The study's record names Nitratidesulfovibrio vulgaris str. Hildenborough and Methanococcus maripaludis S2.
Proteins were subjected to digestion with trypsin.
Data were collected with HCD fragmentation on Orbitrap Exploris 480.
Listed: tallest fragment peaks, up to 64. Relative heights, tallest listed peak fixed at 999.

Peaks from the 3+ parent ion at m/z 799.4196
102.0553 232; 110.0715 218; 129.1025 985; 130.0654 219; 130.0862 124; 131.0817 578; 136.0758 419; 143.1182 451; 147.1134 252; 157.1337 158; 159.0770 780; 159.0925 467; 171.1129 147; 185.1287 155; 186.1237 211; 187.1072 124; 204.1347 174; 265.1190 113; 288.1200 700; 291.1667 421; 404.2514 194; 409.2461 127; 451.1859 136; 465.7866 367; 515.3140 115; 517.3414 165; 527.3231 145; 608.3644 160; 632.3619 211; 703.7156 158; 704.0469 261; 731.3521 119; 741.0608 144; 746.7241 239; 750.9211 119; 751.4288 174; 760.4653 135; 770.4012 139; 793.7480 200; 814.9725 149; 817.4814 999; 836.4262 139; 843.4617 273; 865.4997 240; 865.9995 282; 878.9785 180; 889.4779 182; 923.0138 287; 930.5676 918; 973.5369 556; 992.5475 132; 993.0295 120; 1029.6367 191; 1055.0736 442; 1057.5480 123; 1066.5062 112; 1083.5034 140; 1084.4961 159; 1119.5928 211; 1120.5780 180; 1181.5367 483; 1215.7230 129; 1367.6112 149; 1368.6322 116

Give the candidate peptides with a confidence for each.
SAEYTDTKGIDWVIGKDIISGK, 99%

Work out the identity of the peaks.
147.1134: y1, 204.1347: y2, 291.1667: y3, 404.2514: y4, 517.3414: y5, 632.3619: y6, 760.4653: y7, 817.4814: y8, 409.2461: y8 2+, 930.5676: y9, 465.7866: y9 2+, 1029.6367: y10, 515.3140: y10 2+, 1215.7230: y11, 608.3644: y11 2+, 750.9211: y14 2+, 814.9725: y15 2+, 865.4997: y16 2+, 923.0138: y17 2+, 973.5369: y18 2+, 1055.0736: y19 2+, 703.7156: y19 3+, 1119.5928: y20 2+, 159.0770: b2, 288.1200: b3, 451.1859: b4, 1066.5062: b10, 1181.5367: b11, 1367.6112: b12, 129.1025: y1-H2O, 130.0862: y1-NH3, 186.1237: y2-H2O, 187.1072: y2-NH3, 131.0817: a2, 793.7480: precursor-NH3 3+, 143.1182: GI-CO internal, 171.1129: GI internal, 265.1190: YT internal, 102.0553: immonium E, 136.0758: immonium Y, 159.0925: immonium W, 704.0469: y19 3+ M+1, 751.4288: y14 2+ M+1, 865.9995: y16 2+ M+1